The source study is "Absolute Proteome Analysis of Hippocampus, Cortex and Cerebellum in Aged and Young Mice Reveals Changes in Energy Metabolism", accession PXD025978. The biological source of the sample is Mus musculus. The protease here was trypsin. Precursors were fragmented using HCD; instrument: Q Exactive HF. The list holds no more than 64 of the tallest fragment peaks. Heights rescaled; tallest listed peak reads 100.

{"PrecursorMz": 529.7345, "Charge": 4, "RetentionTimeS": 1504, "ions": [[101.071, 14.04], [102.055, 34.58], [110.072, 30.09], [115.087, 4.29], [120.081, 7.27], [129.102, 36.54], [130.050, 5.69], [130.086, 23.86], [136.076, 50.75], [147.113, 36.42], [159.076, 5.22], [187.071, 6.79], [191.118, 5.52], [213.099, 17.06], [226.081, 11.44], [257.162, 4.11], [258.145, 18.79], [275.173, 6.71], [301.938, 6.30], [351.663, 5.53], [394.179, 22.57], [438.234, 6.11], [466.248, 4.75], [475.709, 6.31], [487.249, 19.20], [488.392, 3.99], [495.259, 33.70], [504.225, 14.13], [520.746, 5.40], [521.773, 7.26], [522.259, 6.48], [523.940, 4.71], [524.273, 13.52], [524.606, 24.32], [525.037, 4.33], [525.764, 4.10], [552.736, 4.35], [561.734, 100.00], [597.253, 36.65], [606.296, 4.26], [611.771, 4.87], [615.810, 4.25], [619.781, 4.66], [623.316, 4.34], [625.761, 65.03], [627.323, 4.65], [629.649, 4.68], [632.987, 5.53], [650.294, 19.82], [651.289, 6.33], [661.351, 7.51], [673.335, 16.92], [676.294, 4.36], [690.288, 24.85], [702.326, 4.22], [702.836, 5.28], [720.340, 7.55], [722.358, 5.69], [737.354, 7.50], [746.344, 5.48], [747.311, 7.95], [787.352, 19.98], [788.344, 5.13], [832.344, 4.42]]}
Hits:
* RTNYDHYGDAGENQGYQK [confident]
Precursor error: +2.2 ppm; Share of listed intensity explained: 72%; Bonds covered: 13 of 17; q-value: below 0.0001; Species: Mus musculus; Neutral mass: 2114.909 Da; Order not shown by the fragments: R1-D5
Fragment matches: 561.734 = b9++, 625.761 = b11++, 136.076 = Imm-Y, 597.253 = b10++, 129.102 = y1-H2O, 147.113 = y1, 102.055 = Imm-E, 495.259 = y4, 110.072 = Imm-H, 690.288 = b12++, 130.086 = y1-NH3, 394.179 = b6++, 787.352 = b6, 650.294 = b5, 258.145 = y2-NH3, 504.225 = b8++, 101.071 = Imm-Q, 747.311 = b13++, 720.340 = y6-NH3, 737.354 = y6, 187.071 = int. DA, 275.173 = y2, 475.709 = b7++, 438.234 = y3, 159.076 = int. DA-CO, 552.736 = b9-H2O++, 623.316 = y5, 606.296 = y5-NH3, 257.162 = y2-H2O